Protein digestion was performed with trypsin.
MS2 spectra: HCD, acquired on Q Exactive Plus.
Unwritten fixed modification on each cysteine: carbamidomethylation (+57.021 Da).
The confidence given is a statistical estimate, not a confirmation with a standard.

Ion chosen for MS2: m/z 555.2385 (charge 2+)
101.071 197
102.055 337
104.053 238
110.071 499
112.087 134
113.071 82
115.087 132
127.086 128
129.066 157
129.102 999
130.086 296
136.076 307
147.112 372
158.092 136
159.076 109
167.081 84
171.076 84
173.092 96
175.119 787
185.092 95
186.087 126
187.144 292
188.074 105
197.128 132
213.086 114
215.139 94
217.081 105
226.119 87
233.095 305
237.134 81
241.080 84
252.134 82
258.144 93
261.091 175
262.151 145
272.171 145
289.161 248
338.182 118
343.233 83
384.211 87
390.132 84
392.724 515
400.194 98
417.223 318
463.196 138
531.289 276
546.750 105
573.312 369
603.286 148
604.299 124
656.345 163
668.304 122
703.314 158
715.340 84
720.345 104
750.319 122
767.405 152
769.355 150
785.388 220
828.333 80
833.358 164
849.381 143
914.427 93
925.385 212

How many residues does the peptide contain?
10 residues.

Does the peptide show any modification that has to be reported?
Yes, it bears oxidation on M4.

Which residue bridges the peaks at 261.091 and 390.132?
A residue mass of 129.043, that of glutamate (E), matches the observed gap of 129.041.

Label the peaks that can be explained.
* 175.12 = y1
* 289.16 = y3
* 417.22 = y4
* 573.31 = y6
* 720.35 = y7
* 849.38 = y8
* 261.09 = b2
* 390.13 = b3
* 158.09 = y1-NH3
* 400.19 = y4-NH3
* 656.35 = y7-CH4SO
* 703.31 = y7-NH3
* 785.39 = y8-CH4SO
* 914.43 = y9-CH4SO
* 233.10 = a2
* 101.07 = Q immonium
* 102.06 = E immonium
* 104.05 = M immonium
* 112.09 = R-NH3 immonium

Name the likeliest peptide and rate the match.
MEEM(ox)GVQGGR
Assignment confidence: 99%